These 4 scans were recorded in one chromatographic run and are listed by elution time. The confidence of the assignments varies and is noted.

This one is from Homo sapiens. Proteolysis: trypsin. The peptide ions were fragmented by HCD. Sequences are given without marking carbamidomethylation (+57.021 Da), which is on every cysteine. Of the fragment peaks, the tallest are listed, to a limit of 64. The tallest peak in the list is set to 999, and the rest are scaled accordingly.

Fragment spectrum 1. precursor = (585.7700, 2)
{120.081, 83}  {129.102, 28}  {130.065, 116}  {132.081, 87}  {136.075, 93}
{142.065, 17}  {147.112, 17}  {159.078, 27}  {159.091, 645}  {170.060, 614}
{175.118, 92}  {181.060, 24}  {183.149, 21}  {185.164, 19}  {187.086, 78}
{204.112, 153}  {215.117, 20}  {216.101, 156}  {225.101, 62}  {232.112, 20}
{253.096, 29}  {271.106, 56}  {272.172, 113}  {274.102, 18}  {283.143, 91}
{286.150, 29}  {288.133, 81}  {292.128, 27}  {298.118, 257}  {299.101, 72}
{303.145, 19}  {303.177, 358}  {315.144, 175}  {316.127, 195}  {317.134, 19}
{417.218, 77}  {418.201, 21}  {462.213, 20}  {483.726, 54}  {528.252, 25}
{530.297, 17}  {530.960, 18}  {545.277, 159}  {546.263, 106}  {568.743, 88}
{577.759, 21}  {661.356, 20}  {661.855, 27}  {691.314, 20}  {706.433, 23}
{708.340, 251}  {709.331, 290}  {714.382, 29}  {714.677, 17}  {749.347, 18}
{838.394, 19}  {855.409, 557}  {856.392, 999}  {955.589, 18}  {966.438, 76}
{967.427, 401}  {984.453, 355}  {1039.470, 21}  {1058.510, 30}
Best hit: WQFYQN(+0.98)QR 55%; or WQ(+0.98)FYQNQR 25%; or WQFYQ(+0.98)NQR 15%
The peaks do not settle the modification site.
Observed mass: 1169.525 Da
Assignments, assuming the first: 856.392 y6, 159.091 Imm-W, 967.427 y7-NH3, 303.177 y2, 984.453 y7, 709.331 y5, 298.118 b2-NH3, 315.144 b2, 546.263 y4, 136.075 Imm-Y, 175.118 y1, 120.081 Imm-F, 286.150 y2-NH3, 292.128 YQ internal, 528.252 y4-H2O, 418.201 y3, 462.213 b3

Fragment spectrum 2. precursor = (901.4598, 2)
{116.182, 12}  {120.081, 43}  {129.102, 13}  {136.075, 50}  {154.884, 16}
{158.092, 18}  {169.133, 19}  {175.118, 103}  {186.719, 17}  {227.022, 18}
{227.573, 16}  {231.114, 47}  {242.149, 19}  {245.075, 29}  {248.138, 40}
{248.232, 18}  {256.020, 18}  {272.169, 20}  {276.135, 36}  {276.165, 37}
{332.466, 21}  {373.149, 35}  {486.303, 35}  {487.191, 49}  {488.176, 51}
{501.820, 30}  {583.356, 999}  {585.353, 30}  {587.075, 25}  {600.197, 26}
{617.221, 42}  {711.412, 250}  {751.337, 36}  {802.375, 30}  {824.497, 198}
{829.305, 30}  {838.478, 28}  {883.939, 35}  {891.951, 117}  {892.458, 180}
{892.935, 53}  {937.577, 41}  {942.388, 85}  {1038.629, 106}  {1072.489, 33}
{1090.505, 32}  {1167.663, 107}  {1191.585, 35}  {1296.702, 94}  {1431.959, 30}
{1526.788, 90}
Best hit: QFNDEETLLQPPLTR selected as M+1 90%
Modifications: none | Calculated monoisotopic mass: 1799.9054 Da | Bonds covered: 11 of 14 | Observed mass: 1800.905 Da (M+1 peak)
Assignments: 583.356 y5, 711.412 y6, 824.497 y7, 892.458 p-H2O^2+ M+1, 891.951 p-H2O^2+, 1167.663 y10, 1038.629 y9, 175.118 y1, 1296.702 y11, 488.176 b4-NH3, 487.191 b4-H2O, 120.081 Imm-F, 617.221 b5-NH3, 937.577 y8, 248.138 a2, 276.165 y2, 276.135 b2, 486.303 y4, 373.149 b3-NH3, 1072.489 b9-H2O, 1090.505 b9, 245.075 DE internal, 242.149 LQ internal, 158.092 y1-NH3

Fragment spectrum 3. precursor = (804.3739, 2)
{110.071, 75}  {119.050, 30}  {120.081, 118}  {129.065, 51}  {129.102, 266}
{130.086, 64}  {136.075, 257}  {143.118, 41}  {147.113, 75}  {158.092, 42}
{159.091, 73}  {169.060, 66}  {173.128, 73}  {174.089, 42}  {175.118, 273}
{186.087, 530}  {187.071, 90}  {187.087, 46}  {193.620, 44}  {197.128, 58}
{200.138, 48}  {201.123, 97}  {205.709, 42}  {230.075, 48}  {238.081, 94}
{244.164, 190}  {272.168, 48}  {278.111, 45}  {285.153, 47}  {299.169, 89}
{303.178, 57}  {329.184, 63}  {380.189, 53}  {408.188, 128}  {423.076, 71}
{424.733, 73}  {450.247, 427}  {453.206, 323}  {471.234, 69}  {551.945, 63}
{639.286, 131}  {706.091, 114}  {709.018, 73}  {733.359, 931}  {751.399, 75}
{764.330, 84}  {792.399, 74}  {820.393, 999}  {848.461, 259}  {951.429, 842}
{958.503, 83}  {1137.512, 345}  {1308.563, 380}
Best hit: GQLGNWMSPADFQR selected as M+1 90%
Modifications: none | Calculated monoisotopic mass: 1605.7358 Da | Bonds covered: 9 of 13 | Observed mass: 1606.733 Da (M+1 peak)
Assignments: 820.393 y7, 733.359 y6, 951.429 y8, 186.087 b2, 450.247 y3, 1308.563 y11, 1137.512 y9, 453.206 b5-NH3, 175.118 y1, 639.286 b6-NH3, 120.081 Imm-F, 187.071 AD internal, 299.169 b3, 159.091 Imm-W, 471.234 LGNW internal, 169.060 b2-NH3, 303.178 y2, 285.153 LGN internal, 158.092 a2

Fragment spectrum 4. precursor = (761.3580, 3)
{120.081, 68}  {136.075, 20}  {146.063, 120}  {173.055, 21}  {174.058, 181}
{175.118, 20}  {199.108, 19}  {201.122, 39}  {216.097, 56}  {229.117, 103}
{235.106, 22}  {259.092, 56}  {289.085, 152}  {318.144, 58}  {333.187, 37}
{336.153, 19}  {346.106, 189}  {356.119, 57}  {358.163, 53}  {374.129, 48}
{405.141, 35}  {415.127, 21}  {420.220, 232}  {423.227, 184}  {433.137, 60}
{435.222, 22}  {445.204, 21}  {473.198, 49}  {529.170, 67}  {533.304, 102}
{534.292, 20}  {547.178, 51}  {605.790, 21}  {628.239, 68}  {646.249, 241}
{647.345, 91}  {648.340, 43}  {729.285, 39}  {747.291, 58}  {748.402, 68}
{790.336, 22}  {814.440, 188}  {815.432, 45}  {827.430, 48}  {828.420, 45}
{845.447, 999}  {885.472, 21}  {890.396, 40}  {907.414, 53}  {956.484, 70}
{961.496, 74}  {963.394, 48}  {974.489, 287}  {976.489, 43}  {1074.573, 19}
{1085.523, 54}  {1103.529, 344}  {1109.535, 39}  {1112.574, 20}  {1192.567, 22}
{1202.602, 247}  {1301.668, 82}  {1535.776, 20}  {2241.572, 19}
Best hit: (+42.01)-MDGSNVTSFVVEEPTNISTGR 99%
Modifications: acetylation on the N-terminus | Calculated monoisotopic mass: 2281.0532 Da | Bonds covered: 18 of 20 | Observed mass: 2281.052 Da
Assignments: 845.447 y8, 1103.529 y10, 974.489 y9, 1202.602 y11, 646.249 b6, 420.220 y4, 346.106 b3, 423.227 y8^2+, 174.058 b1, 289.085 b2, 146.063 a1, 229.117 VE internal, 533.304 y5, 647.345 y6, 1301.668 y12, 956.484 y9-H2O, 628.239 b6-H2O, 748.402 y7, 120.081 Imm-F, 529.170 b5-H2O, 433.137 b4, 318.144 TSF-H2O internal, 747.291 b7, 259.092 EE internal, 216.097 TN internal, 1085.523 y10-H2O, 358.163 VEE internal, 547.178 b5, 374.129 DGSN internal, 827.430 y8-H2O, 963.394 b9-H2O, 828.420 y8-NH3, 201.122 VT internal, 729.285 b7-H2O, 333.187 y3, 405.141 a4, 435.222 VTSF internal, 235.106 SF internal, 173.055 DG internal, 415.127 b4-H2O, 1535.776 y14, 175.118 y1, 199.108 PT internal, 336.153 TSF internal